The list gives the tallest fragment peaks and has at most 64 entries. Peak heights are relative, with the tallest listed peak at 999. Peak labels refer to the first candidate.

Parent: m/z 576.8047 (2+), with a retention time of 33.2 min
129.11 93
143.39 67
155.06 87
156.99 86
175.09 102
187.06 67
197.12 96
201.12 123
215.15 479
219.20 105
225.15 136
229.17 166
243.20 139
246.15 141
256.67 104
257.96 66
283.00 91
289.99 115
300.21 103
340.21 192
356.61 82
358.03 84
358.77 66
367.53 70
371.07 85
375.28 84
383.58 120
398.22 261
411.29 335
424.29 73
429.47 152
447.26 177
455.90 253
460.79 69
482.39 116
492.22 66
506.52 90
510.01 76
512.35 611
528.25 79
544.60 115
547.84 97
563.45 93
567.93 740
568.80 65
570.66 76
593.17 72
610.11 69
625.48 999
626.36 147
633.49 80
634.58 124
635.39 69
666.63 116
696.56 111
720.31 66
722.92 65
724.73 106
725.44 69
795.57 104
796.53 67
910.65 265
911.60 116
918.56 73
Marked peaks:
175.09	y1
215.15	a2
225.15	b2-H2O
229.17	y2-NH3
243.20	b2
246.15	y2
340.21	b3-H2O
375.28	y3
411.29	b4-H2O
429.47	b4
455.90	y8 2+
512.35	y4
528.25	b5
567.93	precursor-H2O 2+
625.48	y5
626.36	y5 isotope
724.73	y6
795.57	y7
796.53	y7 isotope
910.65	y8
911.60	y8 isotope
Candidate: EIDAVIHEAR - 0.99
PTMs: none
Theoretical neutral mass: 1151.5935 Da
Matched intensity: 58%
Bonds covered: 8 of 9
Observed mass: 1151.595 Da
Stretches of unproven order: E1-I2

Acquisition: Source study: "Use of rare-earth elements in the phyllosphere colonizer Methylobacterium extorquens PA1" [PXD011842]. The sample is from Methylorubrum extorquens PA1. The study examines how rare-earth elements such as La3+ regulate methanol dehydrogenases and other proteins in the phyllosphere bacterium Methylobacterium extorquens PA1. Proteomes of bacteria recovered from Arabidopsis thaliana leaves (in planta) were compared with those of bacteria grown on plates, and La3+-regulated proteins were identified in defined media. Cleaved with trypsin. How were the spectra acquired? On Orbitrap Fusion, using HCD. Fragments were measured at unit resolution, so match them within 0.5 m/z.